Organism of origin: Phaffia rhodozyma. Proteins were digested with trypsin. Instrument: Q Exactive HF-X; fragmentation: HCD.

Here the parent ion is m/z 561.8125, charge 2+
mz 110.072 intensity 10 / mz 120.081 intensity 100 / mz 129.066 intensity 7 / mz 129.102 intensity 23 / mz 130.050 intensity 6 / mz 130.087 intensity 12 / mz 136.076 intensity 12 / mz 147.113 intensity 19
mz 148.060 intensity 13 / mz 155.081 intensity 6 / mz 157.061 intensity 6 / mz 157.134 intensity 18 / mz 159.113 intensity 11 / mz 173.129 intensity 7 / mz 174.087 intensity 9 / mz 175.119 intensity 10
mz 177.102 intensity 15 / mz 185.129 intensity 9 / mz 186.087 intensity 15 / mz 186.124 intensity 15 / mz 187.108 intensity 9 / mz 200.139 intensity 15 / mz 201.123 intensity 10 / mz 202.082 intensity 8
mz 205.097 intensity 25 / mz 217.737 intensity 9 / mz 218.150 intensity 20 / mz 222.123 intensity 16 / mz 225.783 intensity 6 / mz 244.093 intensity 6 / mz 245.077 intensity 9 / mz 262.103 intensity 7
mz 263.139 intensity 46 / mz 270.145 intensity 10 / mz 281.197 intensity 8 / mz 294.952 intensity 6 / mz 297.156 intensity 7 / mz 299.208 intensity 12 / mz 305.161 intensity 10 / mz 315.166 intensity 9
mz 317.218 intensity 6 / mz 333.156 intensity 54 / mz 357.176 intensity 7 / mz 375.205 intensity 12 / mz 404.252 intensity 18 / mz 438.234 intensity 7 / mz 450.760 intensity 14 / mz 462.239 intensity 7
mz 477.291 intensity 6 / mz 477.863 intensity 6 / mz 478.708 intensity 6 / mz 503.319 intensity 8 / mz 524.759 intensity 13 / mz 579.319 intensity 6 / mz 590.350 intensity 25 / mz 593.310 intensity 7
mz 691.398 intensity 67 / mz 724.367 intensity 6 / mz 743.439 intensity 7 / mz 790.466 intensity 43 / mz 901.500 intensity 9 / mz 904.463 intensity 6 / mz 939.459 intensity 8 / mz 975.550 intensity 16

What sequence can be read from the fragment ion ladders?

Precursor m/z 561.8125, charge 2+, neutral mass 1121.610 Da.

Beginning at water plus a proton (19.018), read the y ions from the C-terminus:
y1 147.113: +128.095 = K
y2 218.150: +71.037 = A
y3 317.218: +99.068 = V
y4 404.252: +87.034 = S
y5 503.319: +99.067 = V
y6 590.350: +87.031 = S
y7 691.398: +101.048 = T
y8 790.466: +99.068 = V
y10 975.550: +185.084 = a gap consistent with A + N, or G + Q
Mass difference, last y ion to MH+: 147.07 = F

We read the b series from the N-terminus, starting from a proton (1.007):
b2 205.097: +204.090 = a gap consistent with F + G
b3 333.156: +128.059 = Q

Across the two ladders, b 205.097 to the complement of y 975.550: 57.02 = G

Match: FGQVTSVSVAK, calculated mass 1121.608 Da.

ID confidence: 0.99
Fragment ions:
- 147.11: y1+ +K
- 218.15: y2+ +A
- 317.22: y3+ +V
- 404.25: y4+ +S
- 503.32: y5+ +V
- 590.35: y6+ +S
- 691.40: y7+ +T
- 790.47: y8+ +V
- 975.55: y10+ +GQ
- 205.10: b2+ +FG
- 333.16: b3+ +Q
- 129.10: y1-H2O+
- 130.09: y1-NH3+
- 200.14: y2-H2O+
- 201.12: y2-NH3+
- 299.21: y3-H2O+
- 901.50: y9-NH3+
- 450.76: y9-H2O++
- 177.10: a2+
- 305.16: a3+
- 159.11: internal SV-CO
- 186.09: internal GQ
- 187.11: internal SV
- 120.08: imm F